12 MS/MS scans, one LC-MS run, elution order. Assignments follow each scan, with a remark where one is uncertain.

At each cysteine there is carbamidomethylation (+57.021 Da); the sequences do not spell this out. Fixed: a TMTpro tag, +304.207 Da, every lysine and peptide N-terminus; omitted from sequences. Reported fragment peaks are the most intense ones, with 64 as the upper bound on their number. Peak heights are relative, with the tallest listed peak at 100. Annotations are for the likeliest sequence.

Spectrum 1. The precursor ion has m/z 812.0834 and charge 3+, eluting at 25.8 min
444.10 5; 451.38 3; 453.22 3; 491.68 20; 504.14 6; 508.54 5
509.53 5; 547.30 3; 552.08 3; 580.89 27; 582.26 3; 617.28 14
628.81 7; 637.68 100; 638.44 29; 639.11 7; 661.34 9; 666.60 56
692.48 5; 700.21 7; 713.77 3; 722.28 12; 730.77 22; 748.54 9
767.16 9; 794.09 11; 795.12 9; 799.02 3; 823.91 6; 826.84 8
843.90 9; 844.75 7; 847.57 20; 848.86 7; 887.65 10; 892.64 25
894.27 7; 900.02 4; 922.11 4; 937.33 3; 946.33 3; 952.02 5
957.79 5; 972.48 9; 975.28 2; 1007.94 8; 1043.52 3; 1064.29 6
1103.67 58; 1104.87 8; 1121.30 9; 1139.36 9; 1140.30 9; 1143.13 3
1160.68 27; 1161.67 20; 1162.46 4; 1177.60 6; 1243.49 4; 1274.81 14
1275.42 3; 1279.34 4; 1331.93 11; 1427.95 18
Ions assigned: y3 at 637.68, b9 at 1103.67, y11^2 at 666.60, b10^2 at 580.89, b10 or y9-NH3 at 1160.68, y6-H2O at 892.64, y12^2 at 730.77, b6 at 847.57, b13 at 1427.95, y10 at 1274.81, y11 at 1331.93, y16^2 at 887.65, y18^2 at 972.48, b4 at 661.34, b5 at 748.54, y15^2 at 843.90, y9 at 1177.60, y2 at 508.54, y1 at 451.38
Match: GEP[Oxidation]GSVGAQGPP[Oxidation]GPSGEEGK (0.70); or other (0.30)

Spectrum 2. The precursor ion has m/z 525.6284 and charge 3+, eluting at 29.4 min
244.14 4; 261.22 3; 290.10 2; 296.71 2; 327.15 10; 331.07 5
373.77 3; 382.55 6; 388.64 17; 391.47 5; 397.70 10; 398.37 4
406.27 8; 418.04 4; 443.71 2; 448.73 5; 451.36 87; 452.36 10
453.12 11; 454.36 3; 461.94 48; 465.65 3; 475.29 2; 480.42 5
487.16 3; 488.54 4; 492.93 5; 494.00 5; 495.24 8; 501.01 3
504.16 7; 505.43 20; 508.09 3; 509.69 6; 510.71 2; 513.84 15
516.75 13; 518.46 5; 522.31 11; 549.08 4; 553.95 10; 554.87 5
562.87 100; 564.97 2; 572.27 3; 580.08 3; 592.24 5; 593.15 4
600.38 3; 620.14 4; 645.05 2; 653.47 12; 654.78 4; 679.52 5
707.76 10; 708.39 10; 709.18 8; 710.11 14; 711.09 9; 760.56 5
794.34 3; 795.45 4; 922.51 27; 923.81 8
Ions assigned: b8^2 at 562.87, y1 at 451.36, b6^2 at 461.94, b6 at 922.51, b2 at 505.43, y3 at 653.47, y2 at 522.31, y3^2 at 327.15, b5^2 at 397.70, b8-H2O^2 at 553.95, y1 M+1 at 452.36, b1 at 406.27, b4 at 679.52, y5^2 at 448.73
Match: TVSSDQMAK (0.99)
Precursor error: +0.2 ppm
Stretches of unproven order: none

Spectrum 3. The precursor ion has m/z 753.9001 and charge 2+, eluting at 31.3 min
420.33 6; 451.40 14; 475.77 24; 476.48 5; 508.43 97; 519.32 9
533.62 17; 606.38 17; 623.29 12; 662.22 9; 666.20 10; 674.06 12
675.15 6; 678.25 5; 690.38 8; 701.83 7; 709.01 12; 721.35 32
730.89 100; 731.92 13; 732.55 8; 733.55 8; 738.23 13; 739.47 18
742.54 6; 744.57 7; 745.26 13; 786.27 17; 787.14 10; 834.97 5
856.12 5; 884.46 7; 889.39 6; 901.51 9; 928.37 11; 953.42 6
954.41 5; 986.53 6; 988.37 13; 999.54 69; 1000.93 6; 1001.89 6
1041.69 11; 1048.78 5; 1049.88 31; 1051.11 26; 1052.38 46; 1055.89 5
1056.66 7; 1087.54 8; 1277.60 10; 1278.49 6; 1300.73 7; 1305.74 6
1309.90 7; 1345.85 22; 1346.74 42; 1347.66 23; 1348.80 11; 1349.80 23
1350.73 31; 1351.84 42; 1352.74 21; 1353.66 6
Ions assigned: y2 at 508.43, b6 at 999.54, b4 at 721.35, y4 at 786.27, b3 at 606.38, y1 at 451.40, y6 at 988.37, precursor-H2O^2 at 745.26, y3 at 623.29, y4 M+1 at 787.14, y5 at 901.51, b2 at 519.32, y7 at 1087.54, b7 at 1056.66, b1 at 420.33
Match: S[Formyl]VSDYDGK (0.90)
Precursor error: -0.2 ppm
Stretches of unproven order: none

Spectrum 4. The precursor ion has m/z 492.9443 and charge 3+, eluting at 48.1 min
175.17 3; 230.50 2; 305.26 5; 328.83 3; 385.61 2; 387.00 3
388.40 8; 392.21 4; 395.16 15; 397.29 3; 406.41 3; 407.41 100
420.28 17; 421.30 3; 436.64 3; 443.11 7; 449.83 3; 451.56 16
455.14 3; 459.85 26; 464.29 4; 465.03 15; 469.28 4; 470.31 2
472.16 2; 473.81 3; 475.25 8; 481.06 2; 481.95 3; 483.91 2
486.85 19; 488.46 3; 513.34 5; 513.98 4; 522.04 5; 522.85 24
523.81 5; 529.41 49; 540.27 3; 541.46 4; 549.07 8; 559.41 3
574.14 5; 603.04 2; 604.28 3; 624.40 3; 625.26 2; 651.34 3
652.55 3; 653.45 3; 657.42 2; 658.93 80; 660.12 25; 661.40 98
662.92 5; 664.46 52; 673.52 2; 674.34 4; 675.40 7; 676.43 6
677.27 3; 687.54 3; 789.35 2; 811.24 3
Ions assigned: nothing assigned
Match: none found

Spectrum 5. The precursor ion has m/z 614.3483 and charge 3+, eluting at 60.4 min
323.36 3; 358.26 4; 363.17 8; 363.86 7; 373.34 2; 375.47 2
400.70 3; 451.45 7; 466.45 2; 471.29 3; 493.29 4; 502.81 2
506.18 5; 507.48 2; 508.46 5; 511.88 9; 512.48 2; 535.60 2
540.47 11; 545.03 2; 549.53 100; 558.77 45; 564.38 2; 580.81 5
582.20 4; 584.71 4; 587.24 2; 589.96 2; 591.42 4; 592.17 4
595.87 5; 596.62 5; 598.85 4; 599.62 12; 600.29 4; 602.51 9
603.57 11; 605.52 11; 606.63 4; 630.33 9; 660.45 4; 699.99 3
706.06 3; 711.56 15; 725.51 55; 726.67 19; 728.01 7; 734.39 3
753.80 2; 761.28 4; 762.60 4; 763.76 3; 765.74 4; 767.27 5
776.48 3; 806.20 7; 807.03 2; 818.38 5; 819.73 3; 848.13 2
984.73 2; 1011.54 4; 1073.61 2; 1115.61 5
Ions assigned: b9-H2O^2 at 549.53, y7 at 725.51, b9^2 at 558.77, y7 M+1 at 726.67, y11^2 at 540.47, y10^2 at 511.88, y7^2 at 363.17, b6 at 818.38, b9 at 1115.61, b5 at 761.28, b4 at 660.45, y3 at 373.34
Match: GQGLTGPSLPPGTPTR isolated at M+1 (0.45); or other (0.55)

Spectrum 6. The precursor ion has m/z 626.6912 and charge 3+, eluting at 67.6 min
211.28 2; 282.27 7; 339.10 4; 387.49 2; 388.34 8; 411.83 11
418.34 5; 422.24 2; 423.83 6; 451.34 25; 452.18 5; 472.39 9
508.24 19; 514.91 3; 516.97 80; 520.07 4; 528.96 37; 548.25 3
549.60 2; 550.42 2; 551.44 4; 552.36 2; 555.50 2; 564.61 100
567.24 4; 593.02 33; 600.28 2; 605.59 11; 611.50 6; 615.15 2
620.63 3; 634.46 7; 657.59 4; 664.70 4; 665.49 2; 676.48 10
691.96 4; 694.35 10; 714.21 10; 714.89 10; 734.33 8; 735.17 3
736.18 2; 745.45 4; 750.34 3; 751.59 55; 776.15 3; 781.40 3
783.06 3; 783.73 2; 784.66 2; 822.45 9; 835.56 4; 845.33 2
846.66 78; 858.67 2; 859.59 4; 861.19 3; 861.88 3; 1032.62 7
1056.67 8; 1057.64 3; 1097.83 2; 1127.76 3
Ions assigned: b9^2 at 564.61, y7^2 at 516.97, b6 at 846.66, y4 at 751.59, b8^2 at 528.96, b10^2 at 593.02, y1 at 451.34, y7-H2O^2 or y7-NH3^2 at 508.24, y5^2 at 411.83, b12^2 at 714.21, y3 at 694.35, y3-H2O at 676.48, b7^2 at 472.39, y5 at 822.45, b5^2 at 388.34, b8 at 1056.67, y7 at 1032.62, b6^2 at 423.83, y1 M+1 at 452.18, b1 at 418.34, b8 M+1 at 1057.64, b9 at 1127.76
Match: LDQGGAPLAGT[Formyl]NK (0.90)
Precursor error: +0.7 ppm
Stretches of unproven order: D2-G5, T11-N12

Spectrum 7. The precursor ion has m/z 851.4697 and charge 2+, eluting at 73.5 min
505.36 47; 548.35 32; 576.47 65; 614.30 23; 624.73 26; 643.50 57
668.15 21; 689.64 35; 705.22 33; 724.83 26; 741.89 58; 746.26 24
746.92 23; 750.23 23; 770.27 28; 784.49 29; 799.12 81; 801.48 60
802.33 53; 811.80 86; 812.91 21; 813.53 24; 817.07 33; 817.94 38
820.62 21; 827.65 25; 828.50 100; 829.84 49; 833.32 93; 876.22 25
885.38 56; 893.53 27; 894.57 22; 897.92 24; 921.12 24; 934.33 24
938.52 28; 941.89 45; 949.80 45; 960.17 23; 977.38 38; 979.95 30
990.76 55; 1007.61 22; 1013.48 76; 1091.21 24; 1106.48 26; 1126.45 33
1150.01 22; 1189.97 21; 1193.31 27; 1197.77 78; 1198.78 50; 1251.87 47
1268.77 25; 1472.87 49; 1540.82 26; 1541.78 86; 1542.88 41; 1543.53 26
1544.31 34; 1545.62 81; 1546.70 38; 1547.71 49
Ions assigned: y4 at 828.50, y9 at 1197.77, y7 at 1013.48, b3 at 576.47, y5 at 885.38, y9 M+1 at 1198.78, b2 at 505.36, b10 at 1251.87, b4 at 689.64, y8 at 1126.45, a3 at 548.35, y6-H2O at 938.52, y10 at 1268.77, b5 at 746.26
Match: EAALGAGFS[Formyl]DK (0.85); or other (0.15)
Precursor error: +1.1 ppm
Stretches of unproven order: F8-D10

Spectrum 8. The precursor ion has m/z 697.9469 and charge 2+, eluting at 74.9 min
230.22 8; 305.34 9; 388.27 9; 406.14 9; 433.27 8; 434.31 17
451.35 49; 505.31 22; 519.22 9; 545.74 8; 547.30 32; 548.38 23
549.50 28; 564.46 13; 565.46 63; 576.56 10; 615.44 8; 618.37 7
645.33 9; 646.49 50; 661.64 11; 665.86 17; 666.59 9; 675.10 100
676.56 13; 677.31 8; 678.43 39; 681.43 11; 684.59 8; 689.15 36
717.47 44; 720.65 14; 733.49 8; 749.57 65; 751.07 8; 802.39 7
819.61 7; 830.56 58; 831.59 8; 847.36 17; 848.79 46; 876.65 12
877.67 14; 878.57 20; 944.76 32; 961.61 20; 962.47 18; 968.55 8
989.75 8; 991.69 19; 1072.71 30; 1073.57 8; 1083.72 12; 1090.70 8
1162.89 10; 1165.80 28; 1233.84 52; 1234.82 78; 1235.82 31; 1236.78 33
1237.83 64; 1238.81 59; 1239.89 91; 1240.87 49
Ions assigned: y4 at 749.57, y2 at 565.46, b5 at 830.56, b3 at 646.49, y1 at 451.35, y5 at 848.79, b4 at 717.47, y3 at 678.43, precursor-H2O^2 at 689.15, b6 at 944.76, b2 at 547.30, y6 at 961.61, b1 at 434.31, y1-H2O at 433.27, a3 at 618.37
Match: T[Formyl]IVAINK (0.90)
Precursor error: +0.2 ppm
Stretches of unproven order: none

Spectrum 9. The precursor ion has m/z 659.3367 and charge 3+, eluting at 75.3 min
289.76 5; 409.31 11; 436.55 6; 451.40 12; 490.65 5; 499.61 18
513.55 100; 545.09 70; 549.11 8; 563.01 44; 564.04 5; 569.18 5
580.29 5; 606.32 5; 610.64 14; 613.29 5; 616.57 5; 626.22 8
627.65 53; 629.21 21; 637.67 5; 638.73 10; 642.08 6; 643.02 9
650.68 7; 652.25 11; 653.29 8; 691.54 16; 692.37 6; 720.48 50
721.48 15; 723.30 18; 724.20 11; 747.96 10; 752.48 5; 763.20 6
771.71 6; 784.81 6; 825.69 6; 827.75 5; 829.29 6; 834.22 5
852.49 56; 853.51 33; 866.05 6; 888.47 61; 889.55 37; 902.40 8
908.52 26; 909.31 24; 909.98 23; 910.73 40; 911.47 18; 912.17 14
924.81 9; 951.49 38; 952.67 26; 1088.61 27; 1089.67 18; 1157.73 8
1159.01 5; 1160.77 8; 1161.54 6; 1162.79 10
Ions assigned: b7^2 at 513.55, y10^2 at 545.09, b6 at 888.47, y8 at 852.49, b9^2 at 627.65, b4 at 720.48, b8^2 at 563.01, y9 at 951.49, b6 M+1 at 889.55, y8 M+1 at 853.51, y10 at 1088.61, y9 M+1 at 952.67, y12^2 at 629.21, y10 M+1 at 1089.67, y7 at 723.30, b11^2 at 691.54, b4 M+1 at 721.48, y6 at 652.25, b5^2 at 409.31, y7 M+1 at 724.20, b12^2 at 747.96, b3 at 606.32, y11^2 at 580.29
Match: D[Dehydrated]GFNPAHVEAGLYGSR (0.85); or other (0.15)
Precursor error: +0.5 ppm
Stretches of unproven order: D1-F3, Y13-R16

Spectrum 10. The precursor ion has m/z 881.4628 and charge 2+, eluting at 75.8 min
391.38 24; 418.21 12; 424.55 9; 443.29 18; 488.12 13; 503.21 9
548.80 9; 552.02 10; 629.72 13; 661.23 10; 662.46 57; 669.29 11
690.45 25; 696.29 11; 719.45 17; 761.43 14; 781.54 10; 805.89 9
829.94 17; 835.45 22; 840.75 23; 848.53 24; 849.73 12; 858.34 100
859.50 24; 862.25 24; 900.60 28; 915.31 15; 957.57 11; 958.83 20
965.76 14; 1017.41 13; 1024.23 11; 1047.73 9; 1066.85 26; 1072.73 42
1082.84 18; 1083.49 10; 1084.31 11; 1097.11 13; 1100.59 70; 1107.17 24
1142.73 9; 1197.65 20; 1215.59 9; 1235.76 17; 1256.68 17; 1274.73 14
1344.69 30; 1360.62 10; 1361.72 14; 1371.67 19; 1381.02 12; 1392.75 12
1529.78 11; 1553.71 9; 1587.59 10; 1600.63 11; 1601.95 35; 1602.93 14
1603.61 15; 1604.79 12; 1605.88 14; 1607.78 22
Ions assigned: y10 at 1100.59, b3 at 662.46, b7 at 1072.73, y12 at 1344.69, y8 at 900.60, y6 at 690.45, y3 at 391.38, y11-H2O at 1197.65, b10 at 1371.67, b9 at 1256.68, b4 at 761.43, b1 at 418.21, y11 at 1215.59
Match: IEDVTPIPSDS[Formyl]TR (0.50); or IEDVTPIPSDST[Formyl]R (0.40)
Too few site-determining ions to place the modification firmly.

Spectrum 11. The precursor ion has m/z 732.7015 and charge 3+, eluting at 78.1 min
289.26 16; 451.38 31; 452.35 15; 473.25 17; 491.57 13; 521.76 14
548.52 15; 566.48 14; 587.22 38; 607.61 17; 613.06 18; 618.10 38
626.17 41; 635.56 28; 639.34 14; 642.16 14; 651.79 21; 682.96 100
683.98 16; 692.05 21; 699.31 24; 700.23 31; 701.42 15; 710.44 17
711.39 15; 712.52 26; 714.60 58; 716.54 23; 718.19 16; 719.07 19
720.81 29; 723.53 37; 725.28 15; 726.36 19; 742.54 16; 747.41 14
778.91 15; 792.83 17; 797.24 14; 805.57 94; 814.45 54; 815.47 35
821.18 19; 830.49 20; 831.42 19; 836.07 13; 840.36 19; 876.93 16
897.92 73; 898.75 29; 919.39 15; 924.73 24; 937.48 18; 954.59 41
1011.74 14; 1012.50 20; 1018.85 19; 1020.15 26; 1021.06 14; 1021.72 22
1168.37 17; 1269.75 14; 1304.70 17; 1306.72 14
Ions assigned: b11-H2O^2 at 682.96, b13^2 at 805.57, b15^2 at 897.92, y7 at 814.45, b16^2 at 954.59, b10-H2O^2 at 626.17, y5 at 587.22, y7 M+1 at 815.47, y6 at 700.23, b10^2 at 635.56, b11^2 at 692.05, y11^2 at 607.61, b9 at 1168.37, y4 at 473.25, y2 at 289.26, y6 M+1 at 701.42, b17^2 at 1011.74
Match: SGGMSEEDATLNLNAINR (0.90)
Precursor error: +0.6 ppm
Stretches of unproven order: S1-E7, D8-A9

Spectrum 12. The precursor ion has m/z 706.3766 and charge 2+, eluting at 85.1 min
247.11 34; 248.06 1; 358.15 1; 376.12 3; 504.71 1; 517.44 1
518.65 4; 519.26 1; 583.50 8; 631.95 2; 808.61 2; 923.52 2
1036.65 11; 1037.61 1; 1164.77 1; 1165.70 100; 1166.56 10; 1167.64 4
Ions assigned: b7 at 1165.70, y2 at 247.11, b6 at 1036.65, b7 M+1 at 1166.56, y3 at 376.12, b5 at 923.52, b4 at 808.61, y3-H2O at 358.15, b6 M+1 at 1037.61, b2 at 517.44
Match: IVYQDIEPM (0.99)
Precursor error: -0.2 ppm
Stretches of unproven order: I1-V2, Y3-Q4, P8-M9

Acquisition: Taxon: Mus musculus. Conditions of this sample: material: liver; mixed channels: liver from 8 mouse strains (129S1/SvImJ, A/J, C57BL/6J, CAST/EiJ, NOD/ShiLtJ, NZO/HlLtJ, PWK/PhJ, WSB/EiJ). Protease: trypsin. The instrument was Orbitrap Eclipse, and the fragmentation method was CID. Low-resolution MS/MS; allow 0.5 m/z on fragment masses.